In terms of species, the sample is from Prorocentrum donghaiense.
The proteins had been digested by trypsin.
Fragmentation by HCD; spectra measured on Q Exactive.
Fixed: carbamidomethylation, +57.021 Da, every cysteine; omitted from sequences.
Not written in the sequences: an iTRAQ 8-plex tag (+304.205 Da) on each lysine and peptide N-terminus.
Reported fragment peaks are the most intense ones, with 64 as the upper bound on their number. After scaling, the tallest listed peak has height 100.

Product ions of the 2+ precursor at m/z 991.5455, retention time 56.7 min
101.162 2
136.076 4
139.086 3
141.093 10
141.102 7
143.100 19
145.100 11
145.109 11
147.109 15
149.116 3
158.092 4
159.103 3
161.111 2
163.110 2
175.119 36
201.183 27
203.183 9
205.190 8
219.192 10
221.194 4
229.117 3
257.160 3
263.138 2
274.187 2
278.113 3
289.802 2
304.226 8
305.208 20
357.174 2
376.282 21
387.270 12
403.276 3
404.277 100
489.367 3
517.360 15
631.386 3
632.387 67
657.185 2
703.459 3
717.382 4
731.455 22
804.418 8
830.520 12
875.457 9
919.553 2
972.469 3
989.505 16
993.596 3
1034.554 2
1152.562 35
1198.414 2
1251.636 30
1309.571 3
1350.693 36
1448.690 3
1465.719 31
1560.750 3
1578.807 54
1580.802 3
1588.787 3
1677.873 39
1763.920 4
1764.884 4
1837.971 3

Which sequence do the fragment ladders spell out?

With m/z 991.5455 and charge 2+, the precursor has a neutral mass of 1981.076 Da.

y ladder (C-terminus first), start = water + proton (19.018):
y1 175.119: +156.101 = R
y2 274.187: +99.068 = V
y3 387.270: +113.083 = L/I
y? 717.382: +330.112 = a gap (residues unknown)
y? 804.418: +87.036 = S
y? 875.457: +71.039 = A
y? 989.505: +114.048 = N
y? 1152.562: +163.057 = Y
y? 1251.636: +99.074 = V
y? 1350.693: +99.057 = V
y? 1465.719: +115.026 = D
y? 1578.807: +113.088 = L/I
Intact peptide (MH+) less the final y ion: 403.28 = V with the terminal +304.21

Reading from the N-terminal end, the b series starts at a proton (1.007):
b1 404.277: +403.270 = V with the terminal +304.21
b2 517.360: +113.083 = L/I
b3 632.387: +115.027 = D
b4 731.455: +99.068 = V
b5 830.520: +99.065 = V
b6 993.596: +163.076 = Y

What the steps support is VLDVVYNAS[330.112]LVR; they leave the rest open. Any L could be I.

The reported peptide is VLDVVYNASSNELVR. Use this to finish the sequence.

The gap of 330.112 is SNE, calculated 330.118.
Calculated mass 1981.079 Da; observed 1981.076 Da.

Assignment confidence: very strong
Assigned peaks: 404.28 b1; 632.39 b3; 1578.81 y14; 1350.69 y12; 175.12 y1; 1152.56 y10; 1465.72 y13; 1251.64 y11; 731.46 b4; 376.28 a1; 989.51 y9; 517.36 b2; 387.27 y3; 830.52 b5; 875.46 y8; 804.42 y7; 717.38 y6; 136.08 Imm-Y; 158.09 y1-NH3; 703.46 a4; 993.60 b6; 489.37 a2; 257.16 y2-NH3; 278.11 internal YN; 1448.69 y13-NH3; 972.47 y9-NH3; 229.12 internal LD; 274.19 y2; 357.17 internal NEL; 263.14 internal VY